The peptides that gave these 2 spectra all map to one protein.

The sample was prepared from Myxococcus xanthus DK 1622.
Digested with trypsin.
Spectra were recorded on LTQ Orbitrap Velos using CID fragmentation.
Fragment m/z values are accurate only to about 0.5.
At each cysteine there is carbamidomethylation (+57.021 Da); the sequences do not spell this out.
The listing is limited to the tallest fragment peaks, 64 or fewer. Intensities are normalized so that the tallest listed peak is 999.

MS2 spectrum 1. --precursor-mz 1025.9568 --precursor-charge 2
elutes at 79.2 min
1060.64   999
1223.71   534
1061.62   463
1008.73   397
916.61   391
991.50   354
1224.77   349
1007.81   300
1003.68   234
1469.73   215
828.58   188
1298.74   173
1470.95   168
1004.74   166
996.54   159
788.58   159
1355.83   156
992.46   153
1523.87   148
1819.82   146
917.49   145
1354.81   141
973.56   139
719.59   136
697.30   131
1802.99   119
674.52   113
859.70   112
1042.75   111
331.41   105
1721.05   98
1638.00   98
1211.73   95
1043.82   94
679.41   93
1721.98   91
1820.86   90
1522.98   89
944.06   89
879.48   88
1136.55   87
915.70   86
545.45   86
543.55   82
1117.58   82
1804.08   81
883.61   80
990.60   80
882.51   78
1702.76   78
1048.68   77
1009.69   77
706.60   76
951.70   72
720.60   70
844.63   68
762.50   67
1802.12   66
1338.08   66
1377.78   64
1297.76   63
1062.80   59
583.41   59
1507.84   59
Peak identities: y3 at 331.41 | y5 at 545.45 | y6 at 674.52 | y7 at 788.58 | y8 at 859.70 | y9 at 916.61 | y10 at 1003.68 | y11 at 1060.64 | y12 at 1223.71 | y13 at 1354.81 | y14 at 1469.73 | b6 at 697.30 | b7 at 828.58 | b8 at 991.50 | b9 at 1048.68 | b13 at 1377.78 | b17 at 1819.82 | y15-NH3 at 1523.87 | b6-H2O at 679.41 | b8-H2O at 973.56 | b10-H2O at 1117.58 | b16-H2O at 1702.76 | y9 isotope at 917.49 | b8 isotope at 992.46 | y10 isotope at 1004.74 | y11 isotope at 1061.62 | y12 isotope at 1224.77 | b17 isotope at 1820.86
Likeliest peptide: FFDTADMYGSGANETLVGR
Conf.: confident
Could also be: n/a

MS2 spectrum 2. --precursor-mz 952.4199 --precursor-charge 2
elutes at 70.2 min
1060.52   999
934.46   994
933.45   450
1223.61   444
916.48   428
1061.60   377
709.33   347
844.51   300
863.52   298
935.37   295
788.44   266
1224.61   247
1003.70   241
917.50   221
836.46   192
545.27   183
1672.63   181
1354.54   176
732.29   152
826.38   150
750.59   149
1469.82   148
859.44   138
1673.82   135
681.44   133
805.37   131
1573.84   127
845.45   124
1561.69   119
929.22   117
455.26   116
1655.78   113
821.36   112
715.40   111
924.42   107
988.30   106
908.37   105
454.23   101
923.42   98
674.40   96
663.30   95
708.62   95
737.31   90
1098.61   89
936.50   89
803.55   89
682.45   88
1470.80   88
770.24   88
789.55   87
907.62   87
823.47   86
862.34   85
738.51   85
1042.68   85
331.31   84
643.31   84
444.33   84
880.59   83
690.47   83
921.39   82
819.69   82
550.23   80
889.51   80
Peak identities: y3 at 331.31 | y4 at 444.33 | y5 at 545.27 | y6 at 674.40 | y7 at 788.44 | y8 at 859.44 | y9 at 916.48 | y10 at 1003.70 | y11 at 1060.52 | y12 at 1223.61 | y13 at 1354.54 | y14 at 1469.82 | y16++ at 821.36 | b5 at 550.23 | b6 at 681.44 | b7 at 844.51 | b9 at 988.30 | b15 at 1573.84 | b16 at 1672.63 | b6-H2O at 663.30 | b7-H2O at 826.38 | b16-NH3 at 1655.78 | y7 isotope at 789.55 | b7 isotope at 845.45 | y9 isotope at 917.50 | y11 isotope at 1061.60 | y12 isotope at 1224.61 | y14 isotope at 1470.80 | b16 isotope at 1673.82
Likeliest peptide: FDTADMYGSGANETLVGR
Conf.: confident
Could also be: n/a

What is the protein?
Oxidoreductase, aldo/keto reductase family (MXAN_0303, Q1DFJ0).

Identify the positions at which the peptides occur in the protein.
FFDTADMYGSGANETLVGR (49-67), FDTADMYGSGANETLVGR (50-67).

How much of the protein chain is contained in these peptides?
Sequence coverage is 6% (19 of 336 residues).